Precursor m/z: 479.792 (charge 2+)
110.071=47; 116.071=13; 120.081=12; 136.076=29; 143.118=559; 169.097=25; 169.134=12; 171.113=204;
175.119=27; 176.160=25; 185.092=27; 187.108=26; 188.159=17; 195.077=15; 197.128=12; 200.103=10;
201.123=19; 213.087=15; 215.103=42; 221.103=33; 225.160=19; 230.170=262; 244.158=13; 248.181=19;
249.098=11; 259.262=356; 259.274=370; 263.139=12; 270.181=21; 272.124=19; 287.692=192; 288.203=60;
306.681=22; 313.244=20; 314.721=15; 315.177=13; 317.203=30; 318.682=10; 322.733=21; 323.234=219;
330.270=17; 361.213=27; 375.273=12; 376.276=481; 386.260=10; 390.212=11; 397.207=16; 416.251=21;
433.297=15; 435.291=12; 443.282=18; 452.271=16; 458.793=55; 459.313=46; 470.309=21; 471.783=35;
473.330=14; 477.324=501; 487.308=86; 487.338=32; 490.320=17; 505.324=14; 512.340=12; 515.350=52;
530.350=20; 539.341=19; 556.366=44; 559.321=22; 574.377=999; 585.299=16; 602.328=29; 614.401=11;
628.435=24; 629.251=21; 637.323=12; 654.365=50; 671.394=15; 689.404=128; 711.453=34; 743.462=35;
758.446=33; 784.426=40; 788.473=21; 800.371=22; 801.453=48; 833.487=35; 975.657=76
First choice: GIVDPTK[+229.1629]
Conf.: near certain, 98%
Alternatives: none
PTMs: a TMT 6/10/11-plex tag on K7 | Chemical formula: C40[13C]4H76N9[15N]O13 | Calculated mass: 957.5698 Da | Bond coverage: 5 of 6 | Protein: Chaperonin GroEL (groEL, P28598) | Neutral mass: 957.569 Da | Order not fixed by the main ion series: G1-I2
Peaks accounted for: 143.118: a2 | 171.113: b2 | 185.092: internal DP-CO | 187.108: internal VD-CO | 213.087: internal DP | 215.103: internal VD | 230.170: cleaved tag | 270.181: b3 | 376.276: y1 | 459.313: y2-H2O | 477.324: y2 | 556.366: y3-H2O | 574.377: y3 | 671.394: y4-H2O | 689.404: y4 | 788.473: y5

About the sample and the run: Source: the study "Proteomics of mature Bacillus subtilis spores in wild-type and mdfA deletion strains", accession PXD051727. The biological material was derived from Bacillus subtilis PY79. The sample: strain: PY79; material: mature spores; extract: high pH reversed-phase peptide fraction; fraction: 2. Protease for the digest: trypsin. Spectra were acquired on Orbitrap Fusion.